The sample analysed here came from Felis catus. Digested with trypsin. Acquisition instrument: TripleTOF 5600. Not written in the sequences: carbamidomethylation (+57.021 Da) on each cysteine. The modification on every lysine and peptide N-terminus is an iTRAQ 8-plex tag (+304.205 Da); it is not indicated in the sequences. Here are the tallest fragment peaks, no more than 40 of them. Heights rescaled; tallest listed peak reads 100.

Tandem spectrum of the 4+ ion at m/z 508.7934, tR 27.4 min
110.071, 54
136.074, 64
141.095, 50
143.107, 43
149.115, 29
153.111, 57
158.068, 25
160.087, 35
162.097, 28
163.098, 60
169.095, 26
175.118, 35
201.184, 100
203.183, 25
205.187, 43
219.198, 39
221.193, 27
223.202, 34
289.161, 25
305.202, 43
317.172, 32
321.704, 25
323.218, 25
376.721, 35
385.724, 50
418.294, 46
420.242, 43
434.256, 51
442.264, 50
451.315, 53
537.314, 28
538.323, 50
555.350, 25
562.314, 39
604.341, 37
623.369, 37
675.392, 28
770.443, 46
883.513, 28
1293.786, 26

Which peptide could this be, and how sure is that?
IHSQIPQITSDGK 0.99

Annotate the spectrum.
451.315 = y1+, 623.369 = y3+, 418.294 = b1+, 555.350 = b2+, 770.443 = b4+, 385.724 = b4++, 883.513 = b5+, 442.264 = b5++, 376.721 = b4-H2O++, 110.071 = imm. H

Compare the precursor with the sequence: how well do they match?
The theoretical value, m/z 508.7966, yields a relative error of -6.3 ppm.

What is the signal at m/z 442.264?
m/z 442.264 is labelled b5++, which refers to the first 5 residues (IHSQI), charge 2+.

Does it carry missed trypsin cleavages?
No, none.